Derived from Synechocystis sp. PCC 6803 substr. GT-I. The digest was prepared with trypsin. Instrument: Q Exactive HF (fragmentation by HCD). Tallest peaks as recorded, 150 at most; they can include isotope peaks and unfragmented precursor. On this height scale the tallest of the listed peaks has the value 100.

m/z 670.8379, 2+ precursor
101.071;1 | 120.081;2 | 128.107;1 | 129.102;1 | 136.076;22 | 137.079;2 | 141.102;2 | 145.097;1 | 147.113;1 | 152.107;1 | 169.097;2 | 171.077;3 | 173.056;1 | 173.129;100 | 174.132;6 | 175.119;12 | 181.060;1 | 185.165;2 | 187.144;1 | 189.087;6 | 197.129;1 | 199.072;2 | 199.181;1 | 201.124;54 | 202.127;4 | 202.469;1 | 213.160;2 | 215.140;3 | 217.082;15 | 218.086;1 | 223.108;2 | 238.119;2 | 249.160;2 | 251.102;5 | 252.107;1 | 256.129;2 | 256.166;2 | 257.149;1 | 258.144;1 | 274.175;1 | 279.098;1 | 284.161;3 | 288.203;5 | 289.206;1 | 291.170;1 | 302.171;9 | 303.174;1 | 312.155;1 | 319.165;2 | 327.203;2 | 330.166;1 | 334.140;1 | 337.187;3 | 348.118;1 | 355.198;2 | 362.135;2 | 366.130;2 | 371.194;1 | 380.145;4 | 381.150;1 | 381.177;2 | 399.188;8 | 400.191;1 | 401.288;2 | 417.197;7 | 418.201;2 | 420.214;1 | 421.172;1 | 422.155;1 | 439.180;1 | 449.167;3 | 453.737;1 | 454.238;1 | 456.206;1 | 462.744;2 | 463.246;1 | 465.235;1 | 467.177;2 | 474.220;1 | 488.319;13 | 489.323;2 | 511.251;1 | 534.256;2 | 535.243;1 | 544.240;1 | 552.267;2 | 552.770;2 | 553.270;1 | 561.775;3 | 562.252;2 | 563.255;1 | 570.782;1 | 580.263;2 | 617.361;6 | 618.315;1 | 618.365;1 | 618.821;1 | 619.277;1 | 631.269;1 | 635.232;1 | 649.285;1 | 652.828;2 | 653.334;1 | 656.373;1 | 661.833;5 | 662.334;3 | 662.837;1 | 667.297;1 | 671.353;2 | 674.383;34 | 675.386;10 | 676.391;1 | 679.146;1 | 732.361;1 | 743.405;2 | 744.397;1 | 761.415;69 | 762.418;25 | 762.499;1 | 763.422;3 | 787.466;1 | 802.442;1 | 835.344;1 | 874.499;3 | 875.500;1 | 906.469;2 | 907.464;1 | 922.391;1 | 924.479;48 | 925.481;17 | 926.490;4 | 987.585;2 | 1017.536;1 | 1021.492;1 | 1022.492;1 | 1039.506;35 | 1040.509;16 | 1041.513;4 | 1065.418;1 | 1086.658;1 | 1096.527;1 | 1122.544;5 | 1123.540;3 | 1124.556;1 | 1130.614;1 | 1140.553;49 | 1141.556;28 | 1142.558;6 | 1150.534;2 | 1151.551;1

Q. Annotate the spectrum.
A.
* 175.119 = y1 +R
* 288.203 = y2 +I
* 401.288 = y3 +L
* 488.319 = y4 +S
* 617.361 = y5 +E
* 674.383 = y6 +G
* 761.415 = y7 +S
* 924.479 = y8 +Y
* 462.744 = y8^2
* 1039.506 = y9 +D
* 1140.553 = y10 +T
* 570.782 = y10^2
* 201.124 = b2 +SL
* 302.171 = b3 +T
* 417.197 = b4 +D
* 580.263 = b5 +Y
* 667.297 = b6 +S
* 656.373 = y6-18
* 743.405 = y7-18
* 906.469 = y8-18
* 453.737 = y8-18^2
* 1021.492 = y9-18
* 511.251 = y9-18^2
* 1122.544 = y10-18
* 561.775 = y10-18^2
* 618.315 = y11-18^2
* 284.161 = b3-18
* 399.188 = b4-18
* 562.252 = b5-18
* 649.285 = b6-18
* 835.344 = b8-18
* 173.129 = a2
* 274.175 = a3
* 552.267 = a5
* 661.833 = p-18^2
* 187.144 = internal LT-28
* 189.087 = internal TD-28
* 197.129 = internal LT-18
* 199.072 = internal TD-18
* 215.140 = internal LT
* 217.082 = internal TD
* 223.108 = internal YS-28
* 251.102 = internal YS
* 279.098 = internal DY
* 312.155 = internal LTD-18
* 330.166 = internal LTD
* 348.118 = internal DYS-18
* 362.135 = internal TDY-18
* 366.130 = internal DYS
* 380.145 = internal TDY
* 467.177 = internal TDYS
* 136.076 = imm. Y
* 137.079 = imm. Y isotope
* 174.132 = a2 isotope
* 202.127 = b2 isotope
* 218.086 = internal TD isotope
* 252.107 = internal YS isotope
* 289.206 = y2 isotope
* 303.174 = b3 isotope
* 381.150 = internal TDY isotope
* 400.191 = b4-18 isotope
* 418.201 = b4 isotope
* 454.238 = y8-18^2 isotope
* 463.246 = y8^2 isotope
* 489.323 = y4 isotope
* 553.270 = a5 isotope
* 563.255 = b5-18 isotope
* 618.365 = y5 isotope
* 618.821 = y11-18^2 isotope
* 662.334 = p-18^2 isotope
* 662.837 = p-18^2 2nd isotope
* 675.386 = y6 isotope
* 676.391 = y6 2nd isotope
* 762.418 = y7 isotope
* 763.422 = y7 2nd isotope
* 907.464 = y8-18 isotope
* 925.481 = y8 isotope
* 926.490 = y8 2nd isotope
* 1022.492 = y9-18 isotope
* 1040.509 = y9 isotope
* 1041.513 = y9 2nd isotope
* 1123.540 = y10-18 isotope
* 1141.556 = y10 isotope
* 1142.558 = y10 2nd isotope

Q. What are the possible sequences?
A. SLTDYSGESLIR
Estimated confidence: firm
Alternatives: -

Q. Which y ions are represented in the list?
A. y1, y2, y3, y4, y5, y6, y7, y8, y9 and y10.

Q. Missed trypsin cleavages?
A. No missed cleavages.

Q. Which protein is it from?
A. Slr1590 protein (slr1590, P72968), residues 152 to 163.